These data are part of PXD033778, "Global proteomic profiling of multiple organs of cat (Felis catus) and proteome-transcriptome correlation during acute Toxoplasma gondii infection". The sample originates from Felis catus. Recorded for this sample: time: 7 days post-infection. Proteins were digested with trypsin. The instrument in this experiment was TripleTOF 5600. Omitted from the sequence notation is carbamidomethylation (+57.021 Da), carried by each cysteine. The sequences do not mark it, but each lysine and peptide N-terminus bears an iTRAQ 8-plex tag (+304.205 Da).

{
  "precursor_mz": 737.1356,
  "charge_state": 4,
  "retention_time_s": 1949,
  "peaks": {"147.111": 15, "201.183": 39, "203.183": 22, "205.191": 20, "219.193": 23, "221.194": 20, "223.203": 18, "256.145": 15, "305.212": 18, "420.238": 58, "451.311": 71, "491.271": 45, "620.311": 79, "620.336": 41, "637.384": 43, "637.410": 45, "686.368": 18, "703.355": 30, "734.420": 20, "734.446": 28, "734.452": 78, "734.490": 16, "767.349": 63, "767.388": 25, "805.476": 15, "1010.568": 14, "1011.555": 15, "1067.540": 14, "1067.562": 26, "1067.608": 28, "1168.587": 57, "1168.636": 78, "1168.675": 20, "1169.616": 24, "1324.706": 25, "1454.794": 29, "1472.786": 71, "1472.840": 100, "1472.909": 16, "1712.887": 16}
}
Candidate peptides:
1) DAEM[+15.9949]PATEKDLAEDAPWK: confident, 99%
Theoretical neutral mass: 2944.5256 Da
Precursor error: -4.2 ppm
Cleavages seen: 9 of 17
What each peak is: 305.212: tag ion | 420.238: b1 | 451.311: y1 | 491.271: b2 | 620.311: b3 | 637.410: y2 | 703.355: b4-CH4SO | 734.452: y3 | 767.349: b4 | 805.476: y4 | 1712.887: b10